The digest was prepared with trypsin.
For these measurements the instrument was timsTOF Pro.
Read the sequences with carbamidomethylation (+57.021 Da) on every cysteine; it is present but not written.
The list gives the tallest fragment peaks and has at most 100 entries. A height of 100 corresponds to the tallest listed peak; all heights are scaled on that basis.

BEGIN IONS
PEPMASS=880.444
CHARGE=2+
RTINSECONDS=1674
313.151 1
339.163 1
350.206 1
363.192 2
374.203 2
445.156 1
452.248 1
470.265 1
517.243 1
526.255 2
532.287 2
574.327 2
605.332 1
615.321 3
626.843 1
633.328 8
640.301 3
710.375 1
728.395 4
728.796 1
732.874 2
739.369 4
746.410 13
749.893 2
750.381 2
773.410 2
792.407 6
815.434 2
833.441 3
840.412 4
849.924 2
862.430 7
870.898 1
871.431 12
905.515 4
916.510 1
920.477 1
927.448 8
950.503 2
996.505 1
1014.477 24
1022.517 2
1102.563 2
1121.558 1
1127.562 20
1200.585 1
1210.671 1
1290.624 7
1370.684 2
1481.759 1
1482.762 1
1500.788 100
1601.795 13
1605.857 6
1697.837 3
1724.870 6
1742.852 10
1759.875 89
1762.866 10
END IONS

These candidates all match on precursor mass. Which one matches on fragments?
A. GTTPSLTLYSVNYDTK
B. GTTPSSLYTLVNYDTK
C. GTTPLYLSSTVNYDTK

C; GTTPLYLSSTVNYDTK.

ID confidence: confident
Peak labels:
y3+ 363.192
y4+ 526.255
y5+ 640.301
y6+ 739.369
y7+ 840.412
y8+ 927.448
y9+ 1014.477
y10+ 1127.562
y11+ 1290.624
y13+ 1500.788
y14+ 1601.795
b5+ 470.265
b6+ 633.328
b7+ 746.410
b8+ 833.441
b9+ 920.477
y13-H2O+ 1482.762
y14-H2O++ 792.407
b4-H2O+ 339.163
b5-H2O+ 452.248
b6-H2O+ 615.321
b7-H2O+ 728.395
b8-H2O+ 815.434
b11-H2O+ 1102.563
a6+ 605.332
prec-H2O++ 871.431
prec+ 1759.875
internal-PLYLS 574.327